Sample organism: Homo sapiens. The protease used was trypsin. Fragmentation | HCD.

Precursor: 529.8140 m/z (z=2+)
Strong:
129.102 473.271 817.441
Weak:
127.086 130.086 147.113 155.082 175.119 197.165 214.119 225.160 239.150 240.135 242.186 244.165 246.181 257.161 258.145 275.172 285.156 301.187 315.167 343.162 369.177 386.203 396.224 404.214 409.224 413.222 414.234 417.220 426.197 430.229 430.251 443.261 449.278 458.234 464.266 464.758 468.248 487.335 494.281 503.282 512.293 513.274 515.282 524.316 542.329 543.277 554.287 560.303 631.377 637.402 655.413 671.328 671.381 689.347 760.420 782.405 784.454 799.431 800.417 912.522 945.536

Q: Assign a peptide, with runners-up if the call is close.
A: IKGEKVEQK - almost certain, 99%

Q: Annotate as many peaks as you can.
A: 129.102 y1-H2O, 130.086 y1-NH3, 147.113 y1, 225.160 b2-NH3, 242.186 b2, 257.161 y2-H2O, 258.145 y2-NH3, 275.172 y2, 315.167 internal KGE, 386.203 y3-H2O, 404.214 y3, 409.224 y7^2, 414.234 internal GEKV, 443.261 internal KGEK, 464.266 y8-H2O^2, 464.758 y8-NH3^2, 473.271 y8^2, 503.282 y4, 631.377 y5, 637.402 b6-H2O, 655.413 b6, 760.420 y6, 784.454 b7, 799.431 y7-H2O, 800.417 y7-NH3, 817.441 y7, 912.522 b8, 945.536 y8

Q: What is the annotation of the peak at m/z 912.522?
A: The peak at m/z 912.522 is assigned to b8, which represents the first 8 residues (IKGEKVEQ), charge 1+.